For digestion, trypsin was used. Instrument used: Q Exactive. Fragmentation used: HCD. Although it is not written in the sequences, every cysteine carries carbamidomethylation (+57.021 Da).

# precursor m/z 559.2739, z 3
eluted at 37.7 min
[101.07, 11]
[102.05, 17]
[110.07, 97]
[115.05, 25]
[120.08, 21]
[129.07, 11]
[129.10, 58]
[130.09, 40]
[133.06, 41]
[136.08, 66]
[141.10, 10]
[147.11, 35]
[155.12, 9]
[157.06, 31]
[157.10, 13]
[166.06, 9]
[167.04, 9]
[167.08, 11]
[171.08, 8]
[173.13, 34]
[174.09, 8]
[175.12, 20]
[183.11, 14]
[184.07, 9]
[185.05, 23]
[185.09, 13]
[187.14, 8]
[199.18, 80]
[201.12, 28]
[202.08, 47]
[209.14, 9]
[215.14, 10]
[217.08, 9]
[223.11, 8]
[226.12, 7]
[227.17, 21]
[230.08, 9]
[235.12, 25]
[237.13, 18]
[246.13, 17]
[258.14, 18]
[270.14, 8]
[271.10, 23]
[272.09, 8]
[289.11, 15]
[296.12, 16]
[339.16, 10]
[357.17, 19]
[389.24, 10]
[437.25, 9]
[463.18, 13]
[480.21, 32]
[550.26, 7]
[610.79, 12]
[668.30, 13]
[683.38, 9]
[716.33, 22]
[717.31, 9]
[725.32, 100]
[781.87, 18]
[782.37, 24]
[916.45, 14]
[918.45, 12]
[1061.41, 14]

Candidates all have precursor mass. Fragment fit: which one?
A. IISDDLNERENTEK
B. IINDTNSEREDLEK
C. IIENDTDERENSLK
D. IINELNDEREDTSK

IINDTNSEREDLEK, choice B. b and y ions matched to peaks: 5 for A, 8 for B, 4 for C and 5 for D.

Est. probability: 0.99
Peak labels: 147.11 y1; 389.24 y3; 918.45 y7; 610.79 y10++; 668.30 y11++; 725.32 y12++; 781.87 y13++; 227.17 b2; 129.10 y1-H2O; 130.09 y1-NH3; 258.14 y2-H2O; 199.18 a2; 102.05 imm E; 782.37 y13++ isotope